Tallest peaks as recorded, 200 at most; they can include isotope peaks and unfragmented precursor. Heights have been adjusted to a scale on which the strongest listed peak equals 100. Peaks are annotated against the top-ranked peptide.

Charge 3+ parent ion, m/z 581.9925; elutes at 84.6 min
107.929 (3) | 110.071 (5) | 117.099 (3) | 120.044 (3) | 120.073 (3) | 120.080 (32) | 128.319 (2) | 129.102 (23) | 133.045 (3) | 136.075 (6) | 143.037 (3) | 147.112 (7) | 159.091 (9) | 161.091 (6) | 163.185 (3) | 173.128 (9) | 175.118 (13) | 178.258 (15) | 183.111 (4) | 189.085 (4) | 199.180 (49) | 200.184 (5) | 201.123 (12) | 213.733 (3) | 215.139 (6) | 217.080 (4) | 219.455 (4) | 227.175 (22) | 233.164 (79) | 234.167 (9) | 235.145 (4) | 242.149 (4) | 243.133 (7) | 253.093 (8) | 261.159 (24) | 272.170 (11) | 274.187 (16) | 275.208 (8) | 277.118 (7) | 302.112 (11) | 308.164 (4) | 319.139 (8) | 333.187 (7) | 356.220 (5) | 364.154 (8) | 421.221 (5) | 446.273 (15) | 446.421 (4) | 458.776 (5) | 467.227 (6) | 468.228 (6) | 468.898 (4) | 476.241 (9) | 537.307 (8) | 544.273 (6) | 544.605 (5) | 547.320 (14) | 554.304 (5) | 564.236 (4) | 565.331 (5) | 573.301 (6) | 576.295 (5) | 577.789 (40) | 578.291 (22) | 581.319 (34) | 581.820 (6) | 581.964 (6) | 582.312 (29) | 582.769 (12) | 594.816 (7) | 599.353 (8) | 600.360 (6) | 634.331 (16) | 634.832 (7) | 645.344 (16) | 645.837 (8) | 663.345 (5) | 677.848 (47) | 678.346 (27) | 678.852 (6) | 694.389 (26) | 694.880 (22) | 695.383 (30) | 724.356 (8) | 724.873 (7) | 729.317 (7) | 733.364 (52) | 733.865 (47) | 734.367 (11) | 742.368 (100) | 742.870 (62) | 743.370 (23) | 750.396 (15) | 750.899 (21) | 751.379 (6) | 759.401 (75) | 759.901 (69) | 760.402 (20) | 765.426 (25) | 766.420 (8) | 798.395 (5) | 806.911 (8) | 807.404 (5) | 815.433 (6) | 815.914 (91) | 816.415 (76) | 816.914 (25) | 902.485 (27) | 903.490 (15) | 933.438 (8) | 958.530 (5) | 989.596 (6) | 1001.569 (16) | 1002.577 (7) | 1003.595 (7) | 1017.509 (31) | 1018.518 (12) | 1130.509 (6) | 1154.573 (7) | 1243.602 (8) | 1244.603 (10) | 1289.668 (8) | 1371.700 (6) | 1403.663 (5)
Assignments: 147.112 y1 +K; 275.208 y2 +K; 537.307 y8 2+; 594.816 y9 2+ +D; 645.344 y10 2+ +T; 694.880 y11 2+ +V; 759.401 y12 2+ +E; 227.175 b2 +LL; 356.220 b3 +E; 129.102 y1-H2O; 750.396 y12-H2O 2+; 199.180 a2; 159.091 immonium W; 200.184 a2 iso1; 695.383 y11 2+ iso1; 750.899 y12-H2O 2+ iso1; 759.901 y12 2+ iso1; 760.402 y12 2+ iso2
Sequence: LLEVTDDDRLWLKK
Chance of being right: 99%
Modified residues: none; Chemical formula: C79H130N20O24; Calculated monoisotopic mass: 1742.9567 Da; Share of listed intensity explained: 21%; Backbone bonds with an ion: 7 of 13; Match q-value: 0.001; Observed mass: 1742.956 Da; Order not shown by the fragments: D7-L12

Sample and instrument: Conditions of this sample: organism: Saccharomyces cerevisiae. The sample was digested using trypsin. Fragmentation technique: HCD.